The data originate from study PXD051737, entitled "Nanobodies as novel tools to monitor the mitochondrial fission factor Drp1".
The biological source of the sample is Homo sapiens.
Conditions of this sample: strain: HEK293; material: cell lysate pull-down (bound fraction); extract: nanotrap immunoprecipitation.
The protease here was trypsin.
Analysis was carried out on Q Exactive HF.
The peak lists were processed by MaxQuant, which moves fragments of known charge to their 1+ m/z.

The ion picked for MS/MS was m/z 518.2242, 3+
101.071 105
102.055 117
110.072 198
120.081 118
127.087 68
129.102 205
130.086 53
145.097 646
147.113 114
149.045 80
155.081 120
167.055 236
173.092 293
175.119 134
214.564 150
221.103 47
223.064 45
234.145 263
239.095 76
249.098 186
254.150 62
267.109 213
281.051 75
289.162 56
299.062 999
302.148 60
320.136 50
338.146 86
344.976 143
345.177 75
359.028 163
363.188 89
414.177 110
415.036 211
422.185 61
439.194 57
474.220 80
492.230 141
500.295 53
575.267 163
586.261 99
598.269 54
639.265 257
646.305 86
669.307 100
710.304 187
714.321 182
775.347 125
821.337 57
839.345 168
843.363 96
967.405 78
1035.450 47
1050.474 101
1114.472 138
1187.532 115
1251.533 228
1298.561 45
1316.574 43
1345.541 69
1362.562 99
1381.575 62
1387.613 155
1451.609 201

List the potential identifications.
TAEHFQEAM(ox)EESK
Confidence: confident, 99%
Not ruled out: none found

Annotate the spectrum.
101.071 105 Imm-Q
102.055 117 Imm-E
110.072 198 Imm-H
120.081 118 Imm-F
127.087 68 unknown
129.102 205 y1-H2O
130.086 53 y1-NH3
145.097 646 a2
147.113 114 y1
149.045 80 unknown
155.081 120 b2-H2O
167.055 236 unknown
173.092 293 b2
175.119 134 unknown
214.564 150 unknown
221.103 47 unknown
223.064 45 unknown
234.145 263 y2
239.095 76 unknown
249.098 186 int. EH-H2O
254.150 62 unknown
267.109 213 int. EH
281.051 75 unknown
289.162 56 unknown
299.062 999 unknown
302.148 60 unknown
320.136 50 y5(2+)
338.146 86 int. AEH
344.976 143 unknown
345.177 75 y3-H2O
359.028 163 unknown
363.188 89 y3
414.177 110 int. EHF
415.036 211 unknown
422.185 61 b7(2+)
439.194 57 b4
474.220 80 y4-H2O
492.230 141 y4
500.295 53 unknown
575.267 163 y5-CH4SO
586.261 99 b5
598.269 54 unknown
639.265 257 y5
646.305 86 y6-CH4SO
669.307 100 unknown
710.304 187 y6
714.321 182 b6
775.347 125 y7-CH4SO
821.337 57 y7-H2O
839.345 168 y7
843.363 96 b7
967.405 78 y8
1035.450 47 unknown
1050.474 101 y9-CH4SO
1114.472 138 y9
1187.532 115 y10-CH4SO
1251.533 228 y10
1298.561 45 unknown
1316.574 43 y11-CH4SO
1345.541 69 unknown
1362.562 99 y11-H2O
1381.575 62 unknown
1387.613 155 y12-CH4SO
1451.609 201 y12

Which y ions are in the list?
y1, y2, y3, y4, y5, y6, y7, y8, y9, y10 and y12.

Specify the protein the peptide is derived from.
45 kDa calcium-binding protein (SDF4, Q9BRK5), residues 131 to 143.

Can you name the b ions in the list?
b2, b4, b5, b6 and b7.